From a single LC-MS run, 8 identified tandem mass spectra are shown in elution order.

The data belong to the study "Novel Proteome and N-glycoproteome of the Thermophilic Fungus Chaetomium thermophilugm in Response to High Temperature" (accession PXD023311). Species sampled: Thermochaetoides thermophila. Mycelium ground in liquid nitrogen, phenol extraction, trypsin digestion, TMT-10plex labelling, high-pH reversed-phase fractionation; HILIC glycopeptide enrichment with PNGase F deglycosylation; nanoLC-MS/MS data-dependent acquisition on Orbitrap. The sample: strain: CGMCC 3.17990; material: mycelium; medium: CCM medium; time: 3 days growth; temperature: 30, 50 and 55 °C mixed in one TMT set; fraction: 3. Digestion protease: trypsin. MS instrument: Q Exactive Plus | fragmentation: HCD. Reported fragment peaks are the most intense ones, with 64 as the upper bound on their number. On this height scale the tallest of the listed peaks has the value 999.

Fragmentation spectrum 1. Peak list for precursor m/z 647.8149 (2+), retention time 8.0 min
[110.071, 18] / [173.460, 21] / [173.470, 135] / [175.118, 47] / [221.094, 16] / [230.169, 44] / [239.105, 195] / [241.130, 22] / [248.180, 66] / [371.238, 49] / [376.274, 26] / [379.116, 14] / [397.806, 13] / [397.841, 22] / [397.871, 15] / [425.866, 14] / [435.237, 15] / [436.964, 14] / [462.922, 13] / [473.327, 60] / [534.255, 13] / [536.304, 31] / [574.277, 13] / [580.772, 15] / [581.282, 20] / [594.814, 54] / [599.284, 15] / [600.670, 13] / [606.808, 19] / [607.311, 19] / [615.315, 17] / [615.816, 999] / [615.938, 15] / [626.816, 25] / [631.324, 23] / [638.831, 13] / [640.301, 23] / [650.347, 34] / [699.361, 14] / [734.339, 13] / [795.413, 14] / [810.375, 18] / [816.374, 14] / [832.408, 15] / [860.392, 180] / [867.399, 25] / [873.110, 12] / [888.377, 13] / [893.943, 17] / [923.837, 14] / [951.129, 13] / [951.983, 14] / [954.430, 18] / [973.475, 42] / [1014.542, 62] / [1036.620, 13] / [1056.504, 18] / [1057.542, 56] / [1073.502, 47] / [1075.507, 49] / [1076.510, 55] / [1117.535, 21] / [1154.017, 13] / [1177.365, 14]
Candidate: [TMT6plex]-GQSENDLM[Oxidation]R
Confidence in the match: 0.90
Alternatives: none in contention
Taxon: Chaetomium thermophilum
Peak identities:
* 615.816 = precursor-CH4SO^2
* 860.392 = b6
* 371.238 = y3-CH4SO
* 175.118 = y1
* 230.169 = cleaved tag
* 973.475 = b7
* 631.324 = b4
* 435.237 = y3

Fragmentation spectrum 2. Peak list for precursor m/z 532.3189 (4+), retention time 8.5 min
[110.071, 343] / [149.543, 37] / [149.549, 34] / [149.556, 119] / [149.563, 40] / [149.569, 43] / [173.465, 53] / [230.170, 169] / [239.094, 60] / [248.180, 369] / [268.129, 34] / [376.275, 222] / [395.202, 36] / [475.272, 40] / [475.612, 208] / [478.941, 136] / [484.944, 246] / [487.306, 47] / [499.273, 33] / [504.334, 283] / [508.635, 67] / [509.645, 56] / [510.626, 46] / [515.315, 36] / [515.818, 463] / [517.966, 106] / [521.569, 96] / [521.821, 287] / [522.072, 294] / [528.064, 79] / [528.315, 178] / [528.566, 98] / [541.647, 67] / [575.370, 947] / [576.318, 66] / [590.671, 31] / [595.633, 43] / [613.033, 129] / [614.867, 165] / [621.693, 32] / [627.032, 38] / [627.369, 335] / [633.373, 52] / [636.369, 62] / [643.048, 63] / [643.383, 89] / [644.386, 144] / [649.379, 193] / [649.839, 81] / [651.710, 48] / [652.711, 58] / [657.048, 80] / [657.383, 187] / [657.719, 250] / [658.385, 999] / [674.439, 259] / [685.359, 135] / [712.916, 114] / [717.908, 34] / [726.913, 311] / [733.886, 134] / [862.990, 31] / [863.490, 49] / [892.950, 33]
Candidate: [TMT6plex]-SASTPK[TMT6plex]PTSHVAQK[TMT6plex]
Confidence in the match: 0.99
Alternatives: none in contention
Taxon: Chaetomium thermophilum
Peak identities:
* 658.385 = b9^2
* 575.370 = y3
* 515.818 = b6^2
* 110.071 = immonium H
* 726.913 = b10^2
* 504.334 = y2
* 674.439 = y4
* 484.944 = b10^3
* 376.275 = y1
* 649.379 = b9-H2O^2
* 528.315 = precursor-NH3^4 iso1
* 230.170 = cleaved tag
* 614.867 = b8^2
* 517.966 = b11^3
* 528.566 = precursor-NH3^4 iso2
* 528.064 = precursor-NH3^4
* 541.647 = b12^3
* 576.318 = b4
* 487.306 = y2-NH3
* 475.272 = b3
* 395.202 = int(SHVA)
* 717.908 = b10-H2O^2

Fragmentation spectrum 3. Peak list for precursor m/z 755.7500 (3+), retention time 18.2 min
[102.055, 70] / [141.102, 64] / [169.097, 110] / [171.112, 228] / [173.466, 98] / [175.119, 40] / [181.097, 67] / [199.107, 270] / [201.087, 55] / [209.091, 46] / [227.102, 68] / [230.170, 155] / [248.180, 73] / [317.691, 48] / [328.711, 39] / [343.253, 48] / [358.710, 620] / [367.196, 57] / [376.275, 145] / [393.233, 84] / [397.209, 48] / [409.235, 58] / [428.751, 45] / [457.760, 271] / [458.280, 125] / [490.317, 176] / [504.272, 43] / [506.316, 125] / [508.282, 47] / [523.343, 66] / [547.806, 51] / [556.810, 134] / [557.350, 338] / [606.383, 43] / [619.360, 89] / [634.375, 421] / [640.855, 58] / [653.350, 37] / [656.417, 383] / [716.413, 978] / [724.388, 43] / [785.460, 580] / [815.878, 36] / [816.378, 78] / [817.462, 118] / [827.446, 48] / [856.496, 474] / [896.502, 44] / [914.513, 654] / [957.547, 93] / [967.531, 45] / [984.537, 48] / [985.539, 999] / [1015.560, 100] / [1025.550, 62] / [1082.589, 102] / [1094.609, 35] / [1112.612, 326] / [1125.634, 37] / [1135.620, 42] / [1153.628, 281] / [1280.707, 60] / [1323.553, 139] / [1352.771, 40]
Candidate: [TMT6plex]-EVVVEAEPAPTPTPENK[TMT6plex]
Confidence in the match: 0.99
Alternatives: none in contention
Taxon: Chaetomium thermophilum
Peak identities:
* 985.539 = b7
* 716.413 = y4
* 914.513 = y6
* 358.710 = y4^2
* 785.460 = b5
* 856.496 = b6
* 656.417 = b4
* 557.350 = b3
* 1112.612 = y8
* 1153.628 = b9
* 457.760 = y6^2
* 199.107 = int(PT)
* 171.112 = int(PT-CO)
* 490.317 = y2
* 230.170 = cleaved tag
* 376.275 = y1
* 556.810 = y8^2
* 458.280 = b2
* 817.462 = y5
* 169.097 = int(PA)
* 1082.589 = b8
* 1015.560 = y7
* 957.547 = a7
* 619.360 = y3
* 102.055 = immonium E
* 227.102 = int(EP)
* 181.097 = int(PT-H2O)
* 141.102 = int(PA-CO)
* 1280.707 = y10
* 409.235 = y5^2
* 640.855 = y10^2
* 367.196 = int(PAPT)
* 201.087 = int(EA)
* 547.806 = y8-H2O^2
* 397.209 = int(PTPT)
* 508.282 = y7^2
* 209.091 = int(EP-H2O)
* 967.531 = b7-H2O
* 896.502 = y6-H2O
* 1135.620 = b9-H2O
* 1125.634 = a9
* 1094.609 = y8-H2O

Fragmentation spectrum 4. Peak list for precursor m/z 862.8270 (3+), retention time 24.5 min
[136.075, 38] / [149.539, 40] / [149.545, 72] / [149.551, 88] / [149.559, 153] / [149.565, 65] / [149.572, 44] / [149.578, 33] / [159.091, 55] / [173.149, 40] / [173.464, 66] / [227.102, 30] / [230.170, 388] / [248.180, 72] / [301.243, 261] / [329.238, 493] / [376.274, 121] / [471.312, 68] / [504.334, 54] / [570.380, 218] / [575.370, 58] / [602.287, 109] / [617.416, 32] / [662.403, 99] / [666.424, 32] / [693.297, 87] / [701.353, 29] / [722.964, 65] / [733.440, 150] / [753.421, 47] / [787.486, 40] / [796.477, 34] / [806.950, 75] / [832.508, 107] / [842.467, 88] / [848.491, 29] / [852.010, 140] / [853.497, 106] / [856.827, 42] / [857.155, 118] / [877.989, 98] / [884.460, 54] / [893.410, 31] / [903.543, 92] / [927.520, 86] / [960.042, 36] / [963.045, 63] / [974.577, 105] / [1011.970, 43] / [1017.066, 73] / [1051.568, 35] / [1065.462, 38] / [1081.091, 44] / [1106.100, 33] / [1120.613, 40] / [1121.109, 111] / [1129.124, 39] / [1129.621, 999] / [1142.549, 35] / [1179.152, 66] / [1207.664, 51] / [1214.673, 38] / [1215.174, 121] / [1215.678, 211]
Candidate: [TMT6plex]-VPQNTDEELK[TMT6plex]AAVASAQK[TMT6plex]
Confidence in the match: 0.99
Alternatives: none in contention
Taxon: Chaetomium thermophilum
Peak identities:
* 1129.621 = y17^2
* 329.238 = b1
* 230.170 = cleaved tag
* 301.243 = a1
* 733.440 = y5
* 852.010 = y12^2
* 376.274 = y1
* 857.155 = precursor-NH3^3
* 1121.109 = y17-NH3^2
* 832.508 = y6
* 974.577 = y8
* 662.403 = y4
* 877.989 = b12^2
* 903.543 = y7
* 842.467 = b11^2
* 927.520 = b13^2
* 806.950 = b10^2
* 1017.066 = y15^2
* 722.964 = y10^2
* 963.045 = b14^2
* 575.370 = y3
* 504.334 = y2
* 884.460 = b6
* 753.421 = y17^3
* 1081.091 = y16^2
* 856.827 = precursor-H2O^3
* 787.486 = y11^2
* 1120.613 = y17-H2O^2
* 960.042 = y14^2
* 1142.549 = b8
* 1106.100 = b17^2
* 666.424 = y9^2

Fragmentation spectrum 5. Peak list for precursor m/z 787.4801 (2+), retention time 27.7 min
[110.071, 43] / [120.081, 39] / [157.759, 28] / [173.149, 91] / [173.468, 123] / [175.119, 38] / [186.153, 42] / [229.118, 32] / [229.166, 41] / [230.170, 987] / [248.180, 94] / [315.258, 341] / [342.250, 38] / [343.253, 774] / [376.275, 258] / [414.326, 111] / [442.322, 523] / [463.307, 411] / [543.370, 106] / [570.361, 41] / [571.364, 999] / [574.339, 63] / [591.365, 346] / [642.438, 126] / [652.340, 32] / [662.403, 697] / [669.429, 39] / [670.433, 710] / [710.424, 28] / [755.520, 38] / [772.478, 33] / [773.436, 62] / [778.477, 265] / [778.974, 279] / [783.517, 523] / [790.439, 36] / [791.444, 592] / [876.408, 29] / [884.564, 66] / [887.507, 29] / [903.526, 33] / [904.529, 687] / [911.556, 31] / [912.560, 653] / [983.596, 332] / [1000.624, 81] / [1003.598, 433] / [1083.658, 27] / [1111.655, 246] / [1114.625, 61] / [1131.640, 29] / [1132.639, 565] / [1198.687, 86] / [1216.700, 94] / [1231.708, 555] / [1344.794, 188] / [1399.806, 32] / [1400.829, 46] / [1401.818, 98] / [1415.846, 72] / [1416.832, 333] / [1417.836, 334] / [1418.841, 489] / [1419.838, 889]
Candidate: [TMT6plex]-LVEVLEAQSK[TMT6plex]
Confidence in the match: 0.99
Alternatives: none in contention
Taxon: Chaetomium thermophilum
Peak identities:
* 571.364 = b3
* 230.170 = cleaved tag
* 343.253 = b1
* 670.433 = b4
* 662.403 = y4
* 904.529 = y6
* 912.560 = b6
* 791.444 = y5
* 1132.639 = y8
* 1231.708 = y9
* 783.517 = b5
* 442.322 = b2
* 1003.598 = y7
* 463.307 = y2
* 591.365 = y3
* 315.258 = a1
* 983.596 = b7
* 778.974 = precursor-NH3^2
* 778.477 = precursor-H2O^2
* 376.275 = y1
* 1111.655 = b8
* 642.438 = a4
* 414.326 = a2
* 543.370 = a3
* 1198.687 = b9
* 884.564 = a6
* 574.339 = y3-NH3
* 773.436 = y5-H2O
* 1114.625 = y8-H2O
* 755.520 = a5
* 229.118 = int(VE)
* 887.507 = y6-NH3
* 1083.658 = a8

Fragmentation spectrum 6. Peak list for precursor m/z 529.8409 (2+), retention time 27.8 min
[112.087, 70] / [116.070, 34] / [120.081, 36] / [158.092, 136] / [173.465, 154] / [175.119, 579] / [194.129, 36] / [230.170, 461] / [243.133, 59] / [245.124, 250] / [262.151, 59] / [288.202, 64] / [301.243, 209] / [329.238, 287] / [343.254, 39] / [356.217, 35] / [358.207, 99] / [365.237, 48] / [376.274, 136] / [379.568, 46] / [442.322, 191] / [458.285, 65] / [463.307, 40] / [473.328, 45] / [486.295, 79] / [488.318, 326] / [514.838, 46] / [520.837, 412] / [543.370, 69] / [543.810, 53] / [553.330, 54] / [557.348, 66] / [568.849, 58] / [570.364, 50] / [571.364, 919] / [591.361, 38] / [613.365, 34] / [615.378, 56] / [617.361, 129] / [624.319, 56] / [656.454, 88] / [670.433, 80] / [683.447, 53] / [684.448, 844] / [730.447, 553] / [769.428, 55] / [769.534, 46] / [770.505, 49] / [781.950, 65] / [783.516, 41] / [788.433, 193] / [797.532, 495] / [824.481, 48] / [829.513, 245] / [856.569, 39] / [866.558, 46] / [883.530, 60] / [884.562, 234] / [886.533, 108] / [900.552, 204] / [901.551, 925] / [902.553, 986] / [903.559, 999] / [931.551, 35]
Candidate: [TMT6plex]-VLEILSR
Confidence in the match: 0.99
Alternatives: none in contention
Taxon: Chaetomium thermophilum
Peak identities:
* 571.364 = b3
* 684.448 = b4
* 175.119 = y1
* 730.447 = y6
* 797.532 = b5
* 230.170 = cleaved tag
* 520.837 = precursor-H2O^2
* 488.318 = y4
* 329.238 = b1
* 245.124 = y2-NH3
* 884.562 = b6
* 301.243 = a1
* 442.322 = b2
* 158.092 = y1-NH3
* 617.361 = y5
* 358.207 = y3-NH3
* 656.454 = a4
* 112.087 = immonium R-NH3
* 543.370 = a3
* 243.133 = int(LE)
* 262.151 = y2
* 866.558 = b6-H2O
* 769.534 = a5
* 856.569 = a6
* 356.217 = int(LEI)

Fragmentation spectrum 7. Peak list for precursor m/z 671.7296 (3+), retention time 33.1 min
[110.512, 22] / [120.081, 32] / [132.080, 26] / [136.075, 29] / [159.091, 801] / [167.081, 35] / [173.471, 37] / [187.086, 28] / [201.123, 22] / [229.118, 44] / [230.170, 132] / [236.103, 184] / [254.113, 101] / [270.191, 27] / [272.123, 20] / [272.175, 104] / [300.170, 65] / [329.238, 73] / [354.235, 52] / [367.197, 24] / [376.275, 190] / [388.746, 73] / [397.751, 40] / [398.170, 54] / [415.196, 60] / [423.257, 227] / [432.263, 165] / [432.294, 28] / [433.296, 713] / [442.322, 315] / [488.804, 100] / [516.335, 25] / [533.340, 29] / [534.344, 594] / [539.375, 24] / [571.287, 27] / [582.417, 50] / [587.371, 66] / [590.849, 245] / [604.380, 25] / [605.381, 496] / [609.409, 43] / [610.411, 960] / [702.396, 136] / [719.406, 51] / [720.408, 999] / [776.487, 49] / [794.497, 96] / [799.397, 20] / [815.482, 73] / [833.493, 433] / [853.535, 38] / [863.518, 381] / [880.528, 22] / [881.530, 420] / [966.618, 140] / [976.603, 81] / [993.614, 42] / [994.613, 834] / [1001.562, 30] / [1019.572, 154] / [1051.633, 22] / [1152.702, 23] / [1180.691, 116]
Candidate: [TMT6plex]-VLPAPSSLWIDATGK[TMT6plex]
Confidence in the match: 0.99
Alternatives: none in contention
Taxon: Chaetomium thermophilum
Peak identities:
* 720.408 = y5
* 610.411 = b4
* 994.613 = b8
* 159.091 = immonium W
* 433.296 = y2
* 534.344 = y3
* 605.381 = y4
* 833.493 = y6
* 881.530 = b7
* 863.518 = b7-H2O
* 442.322 = b2
* 376.275 = y1
* 1019.572 = y7
* 966.618 = a8
* 702.396 = y11^2
* 230.170 = cleaved tag
* 1180.691 = b9
* 272.175 = int(LW-CO)
* 254.113 = int(PSS-H2O)
* 794.497 = b6
* 976.603 = b8-H2O
* 329.238 = b1
* 815.482 = y6-H2O
* 587.371 = y4-H2O
* 300.170 = int(LW)
* 415.196 = int(WID)
* 582.417 = a4
* 776.487 = b6-H2O
* 229.118 = int(ID)
* 853.535 = a7
* 1001.562 = y7-H2O
* 571.287 = int(PSSLW)
* 516.335 = y3-H2O
* 539.375 = b3
* 1152.702 = a9
* 201.123 = int(SL)
* 272.123 = int(PSS)

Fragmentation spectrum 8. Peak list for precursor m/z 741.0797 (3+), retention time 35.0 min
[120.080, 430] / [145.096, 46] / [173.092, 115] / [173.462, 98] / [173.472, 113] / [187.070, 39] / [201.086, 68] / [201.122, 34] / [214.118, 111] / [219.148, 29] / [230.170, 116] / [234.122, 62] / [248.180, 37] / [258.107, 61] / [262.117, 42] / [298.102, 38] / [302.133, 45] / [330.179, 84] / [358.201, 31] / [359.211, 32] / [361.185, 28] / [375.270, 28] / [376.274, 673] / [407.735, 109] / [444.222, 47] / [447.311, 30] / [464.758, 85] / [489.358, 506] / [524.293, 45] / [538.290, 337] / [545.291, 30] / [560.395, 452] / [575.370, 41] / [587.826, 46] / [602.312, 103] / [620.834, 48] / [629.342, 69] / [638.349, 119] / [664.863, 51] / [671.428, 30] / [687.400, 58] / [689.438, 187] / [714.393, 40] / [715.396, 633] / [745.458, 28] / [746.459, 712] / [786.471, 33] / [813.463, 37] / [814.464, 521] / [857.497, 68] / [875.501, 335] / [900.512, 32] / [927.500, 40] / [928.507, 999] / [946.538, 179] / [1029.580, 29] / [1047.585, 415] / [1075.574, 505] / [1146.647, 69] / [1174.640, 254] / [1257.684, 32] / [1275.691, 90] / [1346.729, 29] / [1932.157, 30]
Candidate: [TMT6plex]-EWGLVNFVTAEGEALK[TMT6plex]
Confidence in the match: 0.99
Alternatives: none in contention
Taxon: Chaetomium thermophilum
Peak identities:
* 928.507 = b6
* 746.459 = y5
* 376.274 = y1
* 715.396 = b4
* 814.464 = b5
* 489.358 = y2
* 1075.574 = b7
* 560.395 = y3
* 120.080 = immonium F
* 1047.585 = y8
* 875.501 = y6
* 1174.640 = b8
* 689.438 = y4
* 946.538 = y7
* 230.170 = cleaved tag
* 173.092 = int(TA)
* 214.118 = int(VN)
* 602.312 = b3
* 1275.691 = b9
* 1146.647 = y9
* 201.086 = int(AE)
* 857.497 = y6-H2O
* 234.122 = int(NF-CO)
* 258.107 = int(AEG)
* 687.400 = a4
* 145.096 = int(TA-CO)
* 302.133 = int(TAE)
* 524.293 = y8^2
* 262.117 = int(NF)
* 187.070 = int(EG)
* 201.122 = int(VT)
* 786.471 = a5
* 1257.684 = b9-H2O
* 359.211 = b1
* 900.512 = a6
* 671.428 = y4-H2O
* 545.291 = b2
* 1029.580 = y8-H2O
* 1346.729 = b10
* 361.185 = int(VNF)